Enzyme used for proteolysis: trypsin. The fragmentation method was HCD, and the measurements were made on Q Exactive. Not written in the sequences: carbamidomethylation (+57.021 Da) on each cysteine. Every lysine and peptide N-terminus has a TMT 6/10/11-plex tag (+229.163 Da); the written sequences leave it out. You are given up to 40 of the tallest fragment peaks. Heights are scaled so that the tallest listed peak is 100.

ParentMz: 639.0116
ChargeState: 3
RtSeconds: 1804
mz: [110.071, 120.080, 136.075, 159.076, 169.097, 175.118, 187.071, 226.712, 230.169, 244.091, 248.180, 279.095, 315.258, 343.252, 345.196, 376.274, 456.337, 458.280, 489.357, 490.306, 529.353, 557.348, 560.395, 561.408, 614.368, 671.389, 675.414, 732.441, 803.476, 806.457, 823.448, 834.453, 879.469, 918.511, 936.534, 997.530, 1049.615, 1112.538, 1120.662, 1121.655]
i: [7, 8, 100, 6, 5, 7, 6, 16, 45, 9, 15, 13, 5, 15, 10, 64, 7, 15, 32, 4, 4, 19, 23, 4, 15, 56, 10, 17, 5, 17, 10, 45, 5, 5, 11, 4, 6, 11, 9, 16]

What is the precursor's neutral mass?
1914.013 Da [(m/z − 1.00728) × 3].

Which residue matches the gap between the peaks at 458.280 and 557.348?
A residue mass of 99.068, that of valine (V), matches the observed gap of 99.068.

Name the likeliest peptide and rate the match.
DLVGGYYDAGDAIK, 0.99

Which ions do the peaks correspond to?
136.08 [imm. Y] | 159.08 [DA-CO internal] | 187.07 [DA internal] | 230.17 [tag ion] | 244.09 [DAG internal] | 279.10 [YD internal] | 345.20 [b1] | 376.27 [y1] | 458.28 [b2] | 489.36 [y2] | 529.35 [a3] | 557.35 [b3] | 560.40 [y3] | 561.41 [y3 isotope] | 614.37 [b4] | 671.39 [b5] | 675.41 [y4] | 732.44 [y5] | 803.48 [y6] | 806.46 [a6] | 834.45 [b6] | 918.51 [y7] | 1112.54 [b8]

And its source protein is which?
Endoglucanase 25 (KOR, Q38890), residues 155 to 168; number of other genes with the same peptide: 1.

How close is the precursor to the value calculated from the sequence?
The calculated m/z is 639.0120, so the error is -0.6 ppm.

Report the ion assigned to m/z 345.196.
The peak at m/z 345.196 belongs to b1, i.e. the first residue (D), charge 1+.

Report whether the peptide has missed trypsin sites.
None.